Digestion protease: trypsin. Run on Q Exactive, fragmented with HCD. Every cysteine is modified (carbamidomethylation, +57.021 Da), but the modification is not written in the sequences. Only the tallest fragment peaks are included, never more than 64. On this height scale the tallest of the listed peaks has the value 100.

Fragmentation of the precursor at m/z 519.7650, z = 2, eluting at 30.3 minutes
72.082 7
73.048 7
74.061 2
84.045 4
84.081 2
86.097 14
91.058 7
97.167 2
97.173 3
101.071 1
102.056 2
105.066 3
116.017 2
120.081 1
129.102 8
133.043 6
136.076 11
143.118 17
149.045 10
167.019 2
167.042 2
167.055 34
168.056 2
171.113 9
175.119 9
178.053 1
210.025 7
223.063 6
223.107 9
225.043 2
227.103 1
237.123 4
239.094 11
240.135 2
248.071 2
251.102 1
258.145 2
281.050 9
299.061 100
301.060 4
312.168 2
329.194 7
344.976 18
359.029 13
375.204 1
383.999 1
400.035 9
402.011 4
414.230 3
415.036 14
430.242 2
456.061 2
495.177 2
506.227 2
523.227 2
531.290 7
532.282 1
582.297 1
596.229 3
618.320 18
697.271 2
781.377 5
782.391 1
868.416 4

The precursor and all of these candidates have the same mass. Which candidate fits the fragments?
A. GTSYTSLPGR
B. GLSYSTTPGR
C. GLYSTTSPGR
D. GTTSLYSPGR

B

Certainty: high, 99%
Assigned peaks: Imm-T (74.061) | Imm-L/I (86.097) | Imm-Y (136.076) | a2 (143.118) | b2 (171.113) | y1 (175.119) | b3-H2O (240.135) | b3 (258.145) | y3-NH3 (312.168) | y3 (329.194) | y4 (430.242) | y5 (531.290) | y6 (618.320) | y7 (781.377) | y8 (868.416)